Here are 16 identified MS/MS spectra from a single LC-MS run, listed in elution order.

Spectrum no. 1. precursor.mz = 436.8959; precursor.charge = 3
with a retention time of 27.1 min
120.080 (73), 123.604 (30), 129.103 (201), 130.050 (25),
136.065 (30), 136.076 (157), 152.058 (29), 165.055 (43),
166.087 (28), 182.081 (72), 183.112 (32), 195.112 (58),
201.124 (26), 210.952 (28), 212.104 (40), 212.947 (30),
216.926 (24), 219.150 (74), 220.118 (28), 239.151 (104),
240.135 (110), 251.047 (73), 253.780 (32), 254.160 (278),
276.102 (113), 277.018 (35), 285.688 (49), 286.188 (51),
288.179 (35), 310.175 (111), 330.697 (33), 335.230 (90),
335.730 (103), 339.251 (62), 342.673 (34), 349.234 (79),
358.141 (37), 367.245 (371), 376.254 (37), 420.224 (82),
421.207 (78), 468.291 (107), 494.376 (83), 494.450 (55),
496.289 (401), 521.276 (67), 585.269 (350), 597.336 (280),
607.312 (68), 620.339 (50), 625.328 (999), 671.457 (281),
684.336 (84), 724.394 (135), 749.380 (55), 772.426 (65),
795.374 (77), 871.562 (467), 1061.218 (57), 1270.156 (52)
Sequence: RPLEEVM(ox)QKY (prob. 0.99)
Modified residues: oxidation on M7
Matched intensity: 61%
Order taken from the database: R1-P2, M7-Q8
Annotated peaks: y1 (182.081), y2 (310.175), y4 (585.269), y5 (684.336), y5++ (342.673), b2 (254.160), b3 (367.245), b4 (496.289), b5 (625.328), b6 (724.394), y3-H2O (420.224), y3-NH3 (421.207), y5-CH4SO (620.339), y6-CH4SO (749.380), y6-H2O (795.374), b3-H2O (349.234), b4-NH3++ (240.135), b5-H2O (607.312), a3 (339.251), a4 (468.291), a5 (597.336), internal M(ox)Q (276.102), imm Y (136.076)

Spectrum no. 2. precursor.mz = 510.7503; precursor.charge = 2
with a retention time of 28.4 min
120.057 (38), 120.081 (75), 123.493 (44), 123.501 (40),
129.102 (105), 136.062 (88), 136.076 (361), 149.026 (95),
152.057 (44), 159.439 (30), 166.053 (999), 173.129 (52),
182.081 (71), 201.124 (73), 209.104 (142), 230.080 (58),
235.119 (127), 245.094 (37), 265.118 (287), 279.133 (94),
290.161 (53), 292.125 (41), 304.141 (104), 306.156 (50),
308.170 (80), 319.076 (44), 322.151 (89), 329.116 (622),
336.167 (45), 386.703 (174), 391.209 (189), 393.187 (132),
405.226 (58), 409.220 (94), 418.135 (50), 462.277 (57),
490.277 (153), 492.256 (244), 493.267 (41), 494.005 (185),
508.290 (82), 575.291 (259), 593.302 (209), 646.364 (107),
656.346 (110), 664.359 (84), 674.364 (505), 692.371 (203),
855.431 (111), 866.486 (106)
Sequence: SPHAVTVYM(ox) (prob. 0.99)
Modified residues: oxidation on M9
Matched intensity: 67%
Order taken from the database: S1-H3
Annotated peaks: y1 (166.053), y2 (329.116), b3 (322.151), b4 (393.187), b5 (492.256), b6 (593.302), b7 (692.371), b8 (855.431), y2-CH4SO (265.118), b3-H2O (304.141), b6-H2O (575.291), b7-H2O (674.364), internal VT-CO (173.129), internal VT (201.124), internal HA (209.104), internal PH (235.119), internal PHA (306.156), internal HAV (308.170), internal PHAV (405.226), internal HAVT (409.220), imm Y (136.076)

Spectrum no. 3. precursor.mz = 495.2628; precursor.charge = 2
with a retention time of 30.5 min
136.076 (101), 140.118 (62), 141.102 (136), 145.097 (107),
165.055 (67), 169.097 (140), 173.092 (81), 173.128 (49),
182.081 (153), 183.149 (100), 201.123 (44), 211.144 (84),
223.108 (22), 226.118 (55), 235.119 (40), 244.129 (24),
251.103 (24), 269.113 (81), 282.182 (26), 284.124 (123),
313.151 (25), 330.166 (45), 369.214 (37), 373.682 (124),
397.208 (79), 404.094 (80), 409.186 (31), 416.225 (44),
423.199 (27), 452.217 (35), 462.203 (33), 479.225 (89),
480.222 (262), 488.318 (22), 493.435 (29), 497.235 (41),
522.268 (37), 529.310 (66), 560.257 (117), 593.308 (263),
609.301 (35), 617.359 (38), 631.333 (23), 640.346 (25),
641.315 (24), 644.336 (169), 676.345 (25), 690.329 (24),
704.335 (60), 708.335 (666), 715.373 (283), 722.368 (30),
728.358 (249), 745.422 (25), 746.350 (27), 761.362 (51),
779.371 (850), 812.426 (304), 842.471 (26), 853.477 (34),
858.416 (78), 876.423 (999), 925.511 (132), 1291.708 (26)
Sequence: LPADIARSM(ox) (prob. 0.99)
Modified residues: oxidation on M9
Matched intensity: 67%
Order taken from the database: R7-M9
Annotated peaks: y3 (409.186), y4 (480.222), y5 (593.308), y6 (708.335), y7 (779.371), y8 (876.423), b2 (211.144), b3 (282.182), b4 (397.208), y4-CH4SO (416.225), y5-CH4SO (529.310), y6-CH4SO (644.336), y6-H2O (690.329), y7-CH4SO (715.373), y7-H2O (761.362), y8-CH4SO (812.426), y8-H2O (858.416), a2 (183.149), a4 (369.214), internal PA-CO (141.102), internal PA (169.097), internal PAD (284.124)

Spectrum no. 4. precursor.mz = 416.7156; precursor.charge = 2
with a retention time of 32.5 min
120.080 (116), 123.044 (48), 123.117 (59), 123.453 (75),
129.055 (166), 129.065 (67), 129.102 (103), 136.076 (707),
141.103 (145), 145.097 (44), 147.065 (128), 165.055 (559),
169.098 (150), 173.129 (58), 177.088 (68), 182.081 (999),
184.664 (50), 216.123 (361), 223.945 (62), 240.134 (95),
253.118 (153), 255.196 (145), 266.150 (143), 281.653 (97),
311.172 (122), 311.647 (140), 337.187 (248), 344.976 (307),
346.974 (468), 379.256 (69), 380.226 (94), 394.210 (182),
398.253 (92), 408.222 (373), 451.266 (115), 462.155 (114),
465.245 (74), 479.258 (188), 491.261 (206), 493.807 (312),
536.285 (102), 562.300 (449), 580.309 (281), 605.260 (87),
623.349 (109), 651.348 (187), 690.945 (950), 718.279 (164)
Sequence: APPAAATAY (prob. 0.99)
Modified residues: none
Matched intensity: 45%
Order taken from the database: A1-P2
Annotated peaks: y1 (182.081), y2 (253.118), b2 (169.098), b3 (266.150), b4 (337.187), b5 (408.222), b6 (479.258), b7 (580.309), b8 (651.348), b7-H2O (562.300), a2 (141.103), a5 (380.226), a6 (451.266), a8 (623.349), internal PAA (240.134), internal PAAA (311.172), imm Y (136.076)

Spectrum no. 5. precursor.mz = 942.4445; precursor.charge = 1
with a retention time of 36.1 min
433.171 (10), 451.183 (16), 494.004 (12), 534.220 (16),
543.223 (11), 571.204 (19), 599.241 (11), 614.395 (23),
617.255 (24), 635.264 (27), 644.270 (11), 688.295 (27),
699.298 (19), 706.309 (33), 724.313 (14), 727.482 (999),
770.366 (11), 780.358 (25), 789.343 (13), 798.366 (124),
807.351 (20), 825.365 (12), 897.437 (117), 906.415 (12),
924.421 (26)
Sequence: AYDTTTATV (prob. 0.90)
Modified residues: none
Matched intensity: 11%
Order taken from the database: A1-T4, T5-A7
Annotated peaks: b4 (451.183), b7 (724.313), b8 (825.365), b4-H2O (433.171), b5-H2O (534.220), b6-H2O (635.264), b7-H2O (706.309), b8-H2O (807.351), p-H2O (924.421)

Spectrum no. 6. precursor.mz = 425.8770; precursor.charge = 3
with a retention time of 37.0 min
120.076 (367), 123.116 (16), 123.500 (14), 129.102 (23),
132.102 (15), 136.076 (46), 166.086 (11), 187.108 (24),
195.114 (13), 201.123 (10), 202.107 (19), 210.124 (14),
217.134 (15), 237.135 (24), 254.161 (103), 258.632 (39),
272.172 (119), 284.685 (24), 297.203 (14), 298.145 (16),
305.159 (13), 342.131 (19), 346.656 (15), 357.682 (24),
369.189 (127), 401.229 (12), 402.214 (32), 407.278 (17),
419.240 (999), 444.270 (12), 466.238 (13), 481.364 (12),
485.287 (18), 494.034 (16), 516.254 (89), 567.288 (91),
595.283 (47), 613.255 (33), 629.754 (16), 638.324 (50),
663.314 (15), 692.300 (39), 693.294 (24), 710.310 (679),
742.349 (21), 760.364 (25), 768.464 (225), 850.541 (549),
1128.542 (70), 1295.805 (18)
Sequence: FPRDPEDPRF (prob. 0.99)
Modified residues: none
Matched intensity: 53%
Order taken from the database: P2-R3, P8-R9
Annotated peaks: y1 (166.086), y3 (419.240), y3++ (210.124), y5 (663.314), y6 (760.364), y9 (1128.542), b3 (401.229), b4 (516.254), b4++ (258.632), b6 (742.349), y2-NH3 (305.159), y3-NH3 (402.214), a2 (217.134), internal DPE (342.131), internal PRD (369.189), internal PRDP (466.238), internal PRDPE (595.283), internal PRDPED (710.310)

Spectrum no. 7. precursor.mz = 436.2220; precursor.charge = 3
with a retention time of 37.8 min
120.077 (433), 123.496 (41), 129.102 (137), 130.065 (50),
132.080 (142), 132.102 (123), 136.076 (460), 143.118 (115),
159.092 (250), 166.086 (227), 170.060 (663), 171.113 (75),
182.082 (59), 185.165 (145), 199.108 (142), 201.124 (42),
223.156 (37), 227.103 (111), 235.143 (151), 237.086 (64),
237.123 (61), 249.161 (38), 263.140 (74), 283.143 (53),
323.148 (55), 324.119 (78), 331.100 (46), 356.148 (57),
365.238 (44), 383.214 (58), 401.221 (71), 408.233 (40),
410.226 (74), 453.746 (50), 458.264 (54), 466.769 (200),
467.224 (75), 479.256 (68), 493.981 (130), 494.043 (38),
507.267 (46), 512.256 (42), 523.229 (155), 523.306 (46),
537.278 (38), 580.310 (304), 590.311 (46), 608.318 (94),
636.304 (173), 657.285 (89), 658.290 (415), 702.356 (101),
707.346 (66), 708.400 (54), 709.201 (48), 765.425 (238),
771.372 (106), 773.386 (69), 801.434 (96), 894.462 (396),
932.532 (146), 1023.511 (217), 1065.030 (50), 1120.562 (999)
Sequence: WPEEGKLREY (prob. 0.99)
Modified residues: none
Matched intensity: 36%
Order taken from the database: R8-E9
Annotated peaks: y1 (182.082), y3 (467.224), y4 (580.310), y5 (708.400), y6 (765.425), y6++ (383.214), y7 (894.462), y8 (1023.511), y8++ (512.256), y9 (1120.562), imm Y (136.076), imm W (159.092)

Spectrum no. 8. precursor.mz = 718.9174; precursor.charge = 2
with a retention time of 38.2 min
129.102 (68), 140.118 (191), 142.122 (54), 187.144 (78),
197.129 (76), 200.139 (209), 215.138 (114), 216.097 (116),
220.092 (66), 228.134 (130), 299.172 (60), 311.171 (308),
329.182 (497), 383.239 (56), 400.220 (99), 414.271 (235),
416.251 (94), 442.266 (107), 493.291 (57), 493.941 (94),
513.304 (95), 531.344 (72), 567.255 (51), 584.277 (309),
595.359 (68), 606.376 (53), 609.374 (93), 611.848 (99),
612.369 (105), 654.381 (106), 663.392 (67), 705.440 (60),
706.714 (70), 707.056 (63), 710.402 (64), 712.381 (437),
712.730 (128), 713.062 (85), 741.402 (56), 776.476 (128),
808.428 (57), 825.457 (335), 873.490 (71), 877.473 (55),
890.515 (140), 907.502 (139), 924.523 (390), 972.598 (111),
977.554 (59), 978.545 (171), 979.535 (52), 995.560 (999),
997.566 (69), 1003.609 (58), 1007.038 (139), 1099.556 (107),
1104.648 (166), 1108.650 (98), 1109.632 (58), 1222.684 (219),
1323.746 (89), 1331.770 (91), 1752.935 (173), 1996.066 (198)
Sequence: LTNIAVLKHNLNS (prob. 0.99)
Modified residues: none
Matched intensity: 71%
Order taken from the database: H9-N10
Annotated peaks: y2 (220.092), y5 (584.277), y6 (712.381), y7 (825.457), y8 (924.523), y9 (995.560), y10 (1108.650), y11 (1222.684), y11++ (611.848), y12 (1323.746), b2 (215.138), b3 (329.182), b4 (442.266), b5 (513.304), b6 (612.369), b10 (1104.648), b11++ (609.374), b12 (1331.770), y5-NH3 (567.255), y7-NH3 (808.428), y8-NH3 (907.502), y9-H2O (977.554), y9-NH3 (978.545), b2-H2O (197.129), b3-H2O (311.171), b9-H2O (972.598), a2 (187.144), a4 (414.271), p-NH3++ (710.402), internal NI-CO (200.139), internal TN (216.097), internal NI (228.134), internal NIA (299.172), internal TNIA (400.220), internal LKHN (493.291)

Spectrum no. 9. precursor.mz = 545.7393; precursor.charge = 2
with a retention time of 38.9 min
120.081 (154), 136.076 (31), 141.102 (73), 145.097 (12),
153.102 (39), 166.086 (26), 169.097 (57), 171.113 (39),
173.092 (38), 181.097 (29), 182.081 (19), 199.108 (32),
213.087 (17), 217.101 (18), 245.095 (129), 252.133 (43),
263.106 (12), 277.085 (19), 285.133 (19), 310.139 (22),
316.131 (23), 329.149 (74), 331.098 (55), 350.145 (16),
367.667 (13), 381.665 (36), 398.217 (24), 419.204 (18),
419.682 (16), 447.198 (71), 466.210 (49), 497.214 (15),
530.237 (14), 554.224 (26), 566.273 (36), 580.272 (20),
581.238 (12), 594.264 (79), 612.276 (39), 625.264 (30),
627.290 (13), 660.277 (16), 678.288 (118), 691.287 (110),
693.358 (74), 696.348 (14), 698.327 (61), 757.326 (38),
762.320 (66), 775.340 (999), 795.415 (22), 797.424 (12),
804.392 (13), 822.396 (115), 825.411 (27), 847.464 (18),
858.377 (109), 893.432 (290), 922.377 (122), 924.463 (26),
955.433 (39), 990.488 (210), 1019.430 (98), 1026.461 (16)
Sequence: APM(ox)PPDHFY (prob. 0.99)
Modified residues: oxidation on M3
Matched intensity: 68%
Order taken from the database: none
Annotated peaks: y1 (182.081), y2 (329.149), y3 (466.210), y4 (581.238), y5 (678.288), y6 (775.340), y7 (922.377), y8 (1019.430), b2 (169.097), b3 (316.131), b6 (625.264), b7 (762.320), b7++ (381.665), y5-H2O (660.277), y6-H2O (757.326), y7-CH4SO (858.377), y8-CH4SO (955.433), b3-CH4SO (252.133), b7-CH4SO (698.327), a2 (141.102), internal PD (213.087), internal PM(ox)-CO (217.101), internal PM(ox) (245.095), internal HF (285.133), internal PPD (310.139), internal PDH (350.145), internal PPDH (447.198), internal PDHF (497.214), internal PM(ox)PPD (554.224), internal PPDHF (594.264), internal PM(ox)PPDH (691.287), imm F (120.081), imm Y (136.076)
Apparently also in the isolation window: TPAEIREEF/2 at m/z 546.28, with y1 (166.086), b2 (199.108), y4 (580.272), y5 (693.358), y6 (822.396), y7 (893.432), y8 (990.488)

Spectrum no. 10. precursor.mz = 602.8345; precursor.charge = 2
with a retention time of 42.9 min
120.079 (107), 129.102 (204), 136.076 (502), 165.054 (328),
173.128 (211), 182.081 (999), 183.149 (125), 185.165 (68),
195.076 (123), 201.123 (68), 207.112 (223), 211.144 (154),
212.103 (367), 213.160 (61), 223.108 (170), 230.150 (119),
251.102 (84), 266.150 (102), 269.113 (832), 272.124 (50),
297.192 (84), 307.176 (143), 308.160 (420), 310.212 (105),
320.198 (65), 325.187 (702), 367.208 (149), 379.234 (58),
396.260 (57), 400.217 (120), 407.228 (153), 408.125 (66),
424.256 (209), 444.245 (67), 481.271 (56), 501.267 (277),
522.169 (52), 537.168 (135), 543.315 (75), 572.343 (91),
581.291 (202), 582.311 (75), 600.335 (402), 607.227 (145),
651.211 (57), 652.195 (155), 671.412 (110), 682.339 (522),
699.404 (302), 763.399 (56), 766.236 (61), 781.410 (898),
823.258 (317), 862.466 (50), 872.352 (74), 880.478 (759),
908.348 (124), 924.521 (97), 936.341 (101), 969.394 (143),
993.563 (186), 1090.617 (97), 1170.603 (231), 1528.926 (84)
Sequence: NPLVVTKDGVY (prob. 0.99)
Modified residues: none
Matched intensity: 59%
Order taken from the database: K7-G9
Annotated peaks: y1 (182.081), y5 (581.291), y6 (682.339), y7 (781.410), y8 (880.478), y9 (993.563), y10 (1090.617), b2 (212.103), b3 (325.187), b4 (424.256), b9 (924.521), y7-H2O (763.399), y8-H2O (862.466), b2-NH3 (195.076), b3-H2O (307.176), b3-NH3 (308.160), b4-NH3 (407.228), a3 (297.192), a4 (396.260), internal VT-CO (173.128), internal PL-CO (183.149), internal LV-CO (185.165), internal VT (201.123), internal PL (211.144), internal LV (213.160), internal TK (230.150), internal DGV (272.124), internal PLV (310.212), internal KDGV (400.217), internal VTKD (444.245), imm Y (136.076)

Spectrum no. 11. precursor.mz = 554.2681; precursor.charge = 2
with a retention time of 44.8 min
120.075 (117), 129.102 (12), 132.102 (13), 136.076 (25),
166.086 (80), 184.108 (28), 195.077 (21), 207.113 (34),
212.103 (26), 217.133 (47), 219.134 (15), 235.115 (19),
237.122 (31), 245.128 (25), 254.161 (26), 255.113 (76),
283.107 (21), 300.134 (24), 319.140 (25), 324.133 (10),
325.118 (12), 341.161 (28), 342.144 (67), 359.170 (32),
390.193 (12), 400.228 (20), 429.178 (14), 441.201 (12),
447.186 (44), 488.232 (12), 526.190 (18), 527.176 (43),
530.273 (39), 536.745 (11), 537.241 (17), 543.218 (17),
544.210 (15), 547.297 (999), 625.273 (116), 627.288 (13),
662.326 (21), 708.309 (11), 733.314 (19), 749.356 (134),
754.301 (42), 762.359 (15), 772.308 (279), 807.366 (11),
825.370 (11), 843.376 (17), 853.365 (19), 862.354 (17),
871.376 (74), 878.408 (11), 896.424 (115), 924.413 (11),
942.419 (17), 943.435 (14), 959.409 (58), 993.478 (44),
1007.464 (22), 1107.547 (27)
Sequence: NPFSDPRQF (prob. 0.99)
Modified residues: none
Matched intensity: 57%
Order taken from the database: P6-Q8
Annotated peaks: y1 (166.086), y4 (547.297), y5 (662.326), y6 (749.356), y7 (896.424), y8 (993.478), b2 (212.103), b3 (359.170), y4-NH3 (530.273), y7-H2O (878.408), y8-H2O++ (488.232), b2-NH3 (195.077), b3-H2O (341.161), b3-NH3 (342.144), b4-NH3 (429.178), b5-H2O (543.218), a2 (184.108), internal PF-CO (217.133), internal PF (245.128), internal PR (254.161), internal PFSD (447.186)

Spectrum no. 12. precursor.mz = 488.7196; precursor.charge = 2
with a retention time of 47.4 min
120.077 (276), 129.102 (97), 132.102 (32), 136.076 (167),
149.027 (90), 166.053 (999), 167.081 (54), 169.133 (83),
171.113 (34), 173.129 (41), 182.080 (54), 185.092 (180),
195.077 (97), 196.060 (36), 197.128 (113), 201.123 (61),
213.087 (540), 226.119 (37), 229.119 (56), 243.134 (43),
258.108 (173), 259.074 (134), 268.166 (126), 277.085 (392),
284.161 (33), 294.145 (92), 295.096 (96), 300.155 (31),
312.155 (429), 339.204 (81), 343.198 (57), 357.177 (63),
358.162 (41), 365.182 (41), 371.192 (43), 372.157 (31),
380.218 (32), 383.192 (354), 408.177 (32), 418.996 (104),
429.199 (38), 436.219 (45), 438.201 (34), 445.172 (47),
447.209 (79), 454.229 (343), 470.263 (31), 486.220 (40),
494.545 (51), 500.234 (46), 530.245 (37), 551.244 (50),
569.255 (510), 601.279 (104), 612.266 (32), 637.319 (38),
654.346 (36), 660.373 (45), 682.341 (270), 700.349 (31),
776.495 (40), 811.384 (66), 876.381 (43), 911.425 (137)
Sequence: DPVAADLEM(ox) (prob. 0.99)
Modified residues: oxidation on M9
Matched intensity: 75%
Order taken from the database: D1-P2
Annotated peaks: y1 (166.053), y2 (295.096), y3 (408.177), b2 (213.087), b3 (312.155), b4 (383.192), b5 (454.229), b6 (569.255), b7 (682.341), b8 (811.384), y2-H2O (277.085), y5-CH4SO (530.245), y6-CH4SO (601.279), y7-CH4SO (700.349), b2-H2O (195.077), b3-H2O (294.145), b4-H2O (365.182), b5-H2O (436.219), b6-H2O (551.244), a2 (185.092), a3 (284.161), a7 (654.346), internal PV-CO (169.133), internal VA (171.113), internal PV (197.128), internal DL-CO (201.123), internal DL (229.119), internal LE (243.134), internal AAD (258.108), internal PVA (268.166), internal ADL (300.155), internal PVAA (339.204), internal VAAD (357.177), internal DLE (358.162), internal AADL (371.192), internal ADLE (429.199)

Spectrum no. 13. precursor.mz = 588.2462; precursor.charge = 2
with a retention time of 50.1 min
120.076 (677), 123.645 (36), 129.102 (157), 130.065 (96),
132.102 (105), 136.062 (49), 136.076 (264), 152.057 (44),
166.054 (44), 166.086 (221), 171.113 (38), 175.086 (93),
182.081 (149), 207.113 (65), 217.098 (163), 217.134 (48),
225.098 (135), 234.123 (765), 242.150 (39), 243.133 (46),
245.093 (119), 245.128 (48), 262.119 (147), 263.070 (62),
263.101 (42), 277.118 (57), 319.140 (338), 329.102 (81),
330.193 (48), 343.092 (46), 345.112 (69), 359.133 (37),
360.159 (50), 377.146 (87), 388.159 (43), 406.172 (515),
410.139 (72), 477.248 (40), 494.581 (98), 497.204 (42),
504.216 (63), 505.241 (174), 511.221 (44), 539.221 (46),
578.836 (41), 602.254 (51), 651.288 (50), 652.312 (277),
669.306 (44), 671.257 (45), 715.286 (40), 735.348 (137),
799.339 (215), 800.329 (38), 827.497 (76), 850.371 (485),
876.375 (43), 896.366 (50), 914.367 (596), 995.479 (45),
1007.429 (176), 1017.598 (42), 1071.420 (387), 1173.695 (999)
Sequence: NFDM(ox)FVSHY (prob. 0.99)
Modified residues: oxidation on M4
Matched intensity: 50%
Order taken from the database: N1-F2
Annotated peaks: y1 (182.081), y2 (319.140), y3 (406.172), y4 (505.241), y5 (652.312), y6 (799.339), y7 (914.367), b2 (262.119), b3 (377.146), b5 (671.257), y3-H2O (388.159), y6-CH4SO (735.348), y7-CH4SO (850.371), y7-H2O (896.366), b2-NH3 (245.093), b3-H2O (359.133), a2 (234.123), internal SH (225.098), internal DM(ox) (263.070), internal FD (263.101), internal FDM(ox) (410.139), imm Y (136.076)

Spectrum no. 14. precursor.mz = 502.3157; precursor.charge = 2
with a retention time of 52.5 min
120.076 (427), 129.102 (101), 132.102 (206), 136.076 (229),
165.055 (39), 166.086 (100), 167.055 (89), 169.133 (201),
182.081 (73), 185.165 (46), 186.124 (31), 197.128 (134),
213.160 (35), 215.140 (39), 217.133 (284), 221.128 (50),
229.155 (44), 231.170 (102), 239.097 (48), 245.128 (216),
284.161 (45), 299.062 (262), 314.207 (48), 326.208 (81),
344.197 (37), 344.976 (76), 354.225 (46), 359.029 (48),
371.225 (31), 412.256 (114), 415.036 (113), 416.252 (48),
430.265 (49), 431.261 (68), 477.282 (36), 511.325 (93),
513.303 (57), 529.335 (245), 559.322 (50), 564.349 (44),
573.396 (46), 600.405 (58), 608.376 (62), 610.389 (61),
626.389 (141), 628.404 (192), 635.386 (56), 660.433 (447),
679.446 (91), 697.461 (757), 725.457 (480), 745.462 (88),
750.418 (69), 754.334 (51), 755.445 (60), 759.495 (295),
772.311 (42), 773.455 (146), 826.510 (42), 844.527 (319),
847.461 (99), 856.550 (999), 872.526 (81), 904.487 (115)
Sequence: FPVSKTLVL (prob. 0.99)
Modified residues: none
Matched intensity: 44%
Order taken from the database: T6-L7
Annotated peaks: y1 (132.102), y2 (231.170), y5 (573.396), y6 (660.433), y7 (759.495), y8 (856.550), b2 (245.128), b3 (344.197), b5 (559.322), b7 (773.455), b8 (872.526), y2-H2O (213.160), b7-H2O (755.445), a2 (217.133), a7 (745.462), a8 (844.527), internal PVS (284.161), internal TLV (314.207), internal PVSK (412.256), internal VSKT (416.252), internal SKTL (430.265), internal PVSKT (513.303), internal PVSKTL (626.389)

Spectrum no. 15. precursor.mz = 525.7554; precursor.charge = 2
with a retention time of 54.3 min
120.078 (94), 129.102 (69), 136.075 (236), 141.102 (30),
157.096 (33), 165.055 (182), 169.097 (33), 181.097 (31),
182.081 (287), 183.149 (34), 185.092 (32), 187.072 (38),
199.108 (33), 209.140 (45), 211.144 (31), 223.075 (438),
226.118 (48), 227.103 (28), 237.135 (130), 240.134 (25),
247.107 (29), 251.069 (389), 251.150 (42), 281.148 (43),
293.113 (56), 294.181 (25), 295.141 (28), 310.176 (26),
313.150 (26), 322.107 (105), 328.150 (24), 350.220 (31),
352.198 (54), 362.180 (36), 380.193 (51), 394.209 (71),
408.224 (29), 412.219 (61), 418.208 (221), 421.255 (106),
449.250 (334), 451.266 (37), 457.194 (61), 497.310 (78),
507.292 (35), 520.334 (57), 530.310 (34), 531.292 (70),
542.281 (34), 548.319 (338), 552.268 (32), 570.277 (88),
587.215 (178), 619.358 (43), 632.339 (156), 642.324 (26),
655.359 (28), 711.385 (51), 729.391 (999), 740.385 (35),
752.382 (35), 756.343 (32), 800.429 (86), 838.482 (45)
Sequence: LPETELGEY (prob. 0.90)
Modified residues: none
Matched intensity: 13%
Order taken from the database: L1-P2, E3-E5, L6-G7
Annotated peaks: y1 (182.081), b2 (211.144), b5 (570.277), b7 (740.385), y2-H2O (293.113), b5-H2O (552.268), a2 (183.149), a5 (542.281), imm Y (136.075)

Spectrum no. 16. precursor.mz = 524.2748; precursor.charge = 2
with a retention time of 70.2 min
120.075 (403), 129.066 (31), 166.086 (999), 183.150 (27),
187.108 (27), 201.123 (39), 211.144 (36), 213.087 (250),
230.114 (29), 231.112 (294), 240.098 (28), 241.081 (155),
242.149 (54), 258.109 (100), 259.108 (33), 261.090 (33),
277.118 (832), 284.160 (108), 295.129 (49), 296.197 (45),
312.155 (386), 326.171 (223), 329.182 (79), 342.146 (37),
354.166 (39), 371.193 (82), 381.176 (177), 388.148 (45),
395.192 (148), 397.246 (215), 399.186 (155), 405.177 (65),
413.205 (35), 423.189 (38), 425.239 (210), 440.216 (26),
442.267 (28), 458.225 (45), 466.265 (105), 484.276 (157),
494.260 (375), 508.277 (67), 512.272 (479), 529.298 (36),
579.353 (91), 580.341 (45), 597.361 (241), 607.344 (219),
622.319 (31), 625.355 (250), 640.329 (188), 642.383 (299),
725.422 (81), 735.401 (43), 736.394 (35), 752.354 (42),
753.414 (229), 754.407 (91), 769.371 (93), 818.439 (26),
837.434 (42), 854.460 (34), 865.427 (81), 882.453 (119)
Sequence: LPDVSLQEF (prob. 0.98)
Modified residues: none
Matched intensity: 71%
Order taken from the database: L1-P2
Annotated peaks: y1 (166.086), y2 (295.129), y3 (423.189), b2 (211.144), b3 (326.171), b4 (425.239), b5 (512.272), b6 (625.355), b7 (753.414), b8 (882.453), y2-H2O (277.118), y3-H2O (405.177), b5-H2O (494.260), b6-H2O (607.344), b7-H2O (735.401), b7-NH3 (736.394), b8-NH3 (865.427), a2 (183.150), a4 (397.246), a5 (484.276), a6 (597.361), a7 (725.422), a8 (854.460), internal VS (187.108), internal SL (201.123), internal PD (213.087), internal QE-CO (230.114), internal QE-H2O (240.098), internal LQ (242.149), internal QE (258.109), internal PDV (312.155), internal SLQ (329.182), internal LQE (371.193), internal PDVS (399.186), internal SLQE (458.225), internal PDVSLQ (640.329)

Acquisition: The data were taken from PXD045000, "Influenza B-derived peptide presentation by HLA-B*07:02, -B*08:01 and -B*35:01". This sample is of Homo sapiens origin. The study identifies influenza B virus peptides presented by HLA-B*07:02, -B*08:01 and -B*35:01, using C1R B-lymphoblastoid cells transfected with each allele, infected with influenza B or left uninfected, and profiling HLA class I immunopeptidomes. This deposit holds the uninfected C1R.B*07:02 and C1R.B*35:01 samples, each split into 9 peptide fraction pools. Sample details: strain: C1R.B*35:01; material: B-lymphoblastoid cells; genotype: transfected with HLA-B*35:01; treatment: uninfected; extract: HLA class I peptides immunopurified with W6/32 antibody; fraction: pool 7. These are peptides measured without any protease digest. The peptides were measured on Q Exactive.